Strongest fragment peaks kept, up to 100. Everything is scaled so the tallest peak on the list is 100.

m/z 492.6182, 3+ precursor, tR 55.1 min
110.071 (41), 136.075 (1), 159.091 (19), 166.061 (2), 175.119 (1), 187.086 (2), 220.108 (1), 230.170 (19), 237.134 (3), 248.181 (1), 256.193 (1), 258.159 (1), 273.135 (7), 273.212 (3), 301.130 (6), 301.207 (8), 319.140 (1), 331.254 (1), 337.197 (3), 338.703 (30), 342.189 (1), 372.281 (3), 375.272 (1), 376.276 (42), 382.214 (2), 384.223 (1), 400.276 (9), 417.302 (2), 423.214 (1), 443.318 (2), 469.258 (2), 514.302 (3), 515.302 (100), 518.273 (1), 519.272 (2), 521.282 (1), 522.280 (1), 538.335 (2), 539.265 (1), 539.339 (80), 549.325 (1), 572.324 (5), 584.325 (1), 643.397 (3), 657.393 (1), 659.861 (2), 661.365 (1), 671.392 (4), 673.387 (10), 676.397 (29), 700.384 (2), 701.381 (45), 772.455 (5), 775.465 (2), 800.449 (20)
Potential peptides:
- (tmt)-AVDWVHYK(tmt), 99%
PTMs: a TMT 6/10/11-plex tag on the N-terminus and a TMT 6/10/11-plex tag on K8
Elemental formula: C65[13C]8H108N14[15N]2O16
Mass error: -0.7 ppm
Share of listed intensity explained: 89%
Backbone bonds with an ion: 7 of 7
Termini: one end was not made by the enzyme
Residues the ladder does not order: none
Identified fragments:
- y1, 376.276
- y2, 539.339
- y3, 676.397
- y3(2+), 338.703
- y4, 775.465
- b1, 301.207
- b2, 400.276
- b3, 515.302
- b4, 701.381
- b5, 800.449
- b6(2+), 469.258
- a1, 273.212
- a2, 372.281
- a4, 673.387
- a5, 772.455
- VH internal, 237.134
- HY-28 internal, 273.135
- HY internal, 301.130
- WVH internal, 423.214
- imm. H, 110.071
- imm. Y, 136.075
- imm. W, 159.091
- tag ion, 230.170

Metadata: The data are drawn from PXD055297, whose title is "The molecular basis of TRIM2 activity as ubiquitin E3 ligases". Organisms in this study: Homo sapiens and Mus musculus. Conditions of this sample: method: TMT isobaric labelling, high pH reversed-phase fractionation, nanoLC-MS/MS DDA; fraction: fraction 3. enzyme=trypsin. Peptide fragmentation: HCD.